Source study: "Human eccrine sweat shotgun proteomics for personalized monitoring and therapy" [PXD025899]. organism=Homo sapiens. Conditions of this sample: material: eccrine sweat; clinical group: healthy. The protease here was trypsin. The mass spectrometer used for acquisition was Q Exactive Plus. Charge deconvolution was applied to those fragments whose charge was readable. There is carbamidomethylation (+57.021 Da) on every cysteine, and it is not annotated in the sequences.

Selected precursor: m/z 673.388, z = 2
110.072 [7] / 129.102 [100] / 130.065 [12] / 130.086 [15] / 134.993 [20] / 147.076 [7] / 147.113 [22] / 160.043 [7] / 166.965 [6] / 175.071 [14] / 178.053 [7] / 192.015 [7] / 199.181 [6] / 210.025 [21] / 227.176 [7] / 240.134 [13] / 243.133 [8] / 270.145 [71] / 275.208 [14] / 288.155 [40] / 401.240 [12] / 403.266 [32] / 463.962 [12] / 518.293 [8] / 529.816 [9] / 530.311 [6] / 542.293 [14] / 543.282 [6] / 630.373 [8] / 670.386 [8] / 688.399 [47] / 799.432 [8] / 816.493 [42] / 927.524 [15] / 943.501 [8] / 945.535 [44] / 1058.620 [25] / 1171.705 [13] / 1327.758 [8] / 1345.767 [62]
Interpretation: SSLLEKGLDGAKK - 99%
Modifications: none; Chemical formula: C58H104N16O20; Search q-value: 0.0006; Protein match: Dermcidin (DCD, P81605); Residues: 63-75; Protein's organism: Homo sapiens
Peak annotations:
- y1-H2O, 129.102
- y1-NH3, 130.086
- a2, 147.076
- y1, 147.113
- b2, 175.071
- int. LL-CO, 199.181
- int. LL, 227.176
- int. LE, 243.133
- b3-H2O, 270.145
- y2, 275.208
- b3, 288.155
- b4, 401.240
- y4, 403.266
- y5, 518.293
- y10++, 529.816
- y7-H2O, 670.386
- y7, 688.399
- y8, 816.493
- y9-H2O, 927.524
- b9, 943.501
- y9, 945.535
- y10, 1058.620
- y11, 1171.705
- p, 1345.767